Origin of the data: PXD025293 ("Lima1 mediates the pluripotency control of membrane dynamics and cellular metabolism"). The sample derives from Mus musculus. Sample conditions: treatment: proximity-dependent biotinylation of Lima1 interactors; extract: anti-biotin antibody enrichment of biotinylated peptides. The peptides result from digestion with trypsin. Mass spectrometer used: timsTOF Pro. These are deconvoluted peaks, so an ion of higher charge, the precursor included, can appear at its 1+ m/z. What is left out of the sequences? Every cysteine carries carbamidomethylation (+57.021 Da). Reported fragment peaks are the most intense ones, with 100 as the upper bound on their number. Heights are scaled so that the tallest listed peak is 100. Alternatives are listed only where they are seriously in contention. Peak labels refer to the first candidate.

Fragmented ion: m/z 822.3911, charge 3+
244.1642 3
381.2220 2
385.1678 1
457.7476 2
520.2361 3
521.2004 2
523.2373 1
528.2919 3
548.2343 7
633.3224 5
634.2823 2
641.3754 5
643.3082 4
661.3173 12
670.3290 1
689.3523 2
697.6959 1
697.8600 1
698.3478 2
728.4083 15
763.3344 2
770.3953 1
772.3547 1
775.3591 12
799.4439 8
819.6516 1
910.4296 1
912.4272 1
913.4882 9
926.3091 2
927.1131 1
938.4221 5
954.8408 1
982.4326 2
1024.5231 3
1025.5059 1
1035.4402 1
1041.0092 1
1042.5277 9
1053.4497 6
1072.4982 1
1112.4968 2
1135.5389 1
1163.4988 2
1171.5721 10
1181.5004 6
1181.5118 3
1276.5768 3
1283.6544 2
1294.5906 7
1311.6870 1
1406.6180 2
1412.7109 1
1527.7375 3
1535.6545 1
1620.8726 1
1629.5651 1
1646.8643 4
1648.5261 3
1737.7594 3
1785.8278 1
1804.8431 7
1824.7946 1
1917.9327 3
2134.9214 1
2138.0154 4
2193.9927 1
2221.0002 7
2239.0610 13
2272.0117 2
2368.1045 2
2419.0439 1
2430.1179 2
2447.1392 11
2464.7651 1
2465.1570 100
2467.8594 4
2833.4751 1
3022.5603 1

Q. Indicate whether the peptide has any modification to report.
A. No modification to report.

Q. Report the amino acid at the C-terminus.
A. It is lysine (K).

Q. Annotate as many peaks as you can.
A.
244.1642 → y2+
381.2220 → y3+
385.1678 → b4+
520.2361 → a5+
521.2004 → int(NYDQ)
528.2919 → y4+
548.2343 → b5+
633.3224 → a6+
641.3754 → y5+
643.3082 → b6-H2O+
661.3173 → b6+
697.8600 → y12-H2O++
698.3478 → y12-NH3++
728.4083 → y6+
775.3591 → b7+
799.4439 → y7+
910.4296 → a8+
913.4882 → y8+
938.4221 → b8+
1024.5231 → y9-H2O+
1025.5059 → y9-NH3+
1035.4402 → b9-H2O+
1041.0092 → y17++
1042.5277 → y9+
1053.4497 → b9+
1163.4988 → b10-H2O+
1171.5721 → y10+
1181.5118 → b10+
1276.5768 → b11-H2O+
1294.5906 → b11+
1406.6180 → b12-NH3+
1412.7109 → y12+
1527.7375 → y13+
1535.6545 → b13-NH3+
1737.7594 → b15+
1804.8431 → y15+
1824.7946 → b16+
1917.9327 → y16+
2138.0154 → y18+
2239.0610 → y19+
2368.1045 → y20+
2465.1570 → prec+

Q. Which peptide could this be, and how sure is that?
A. PETGYINYDQLEENASLFHPK
Conf.: confident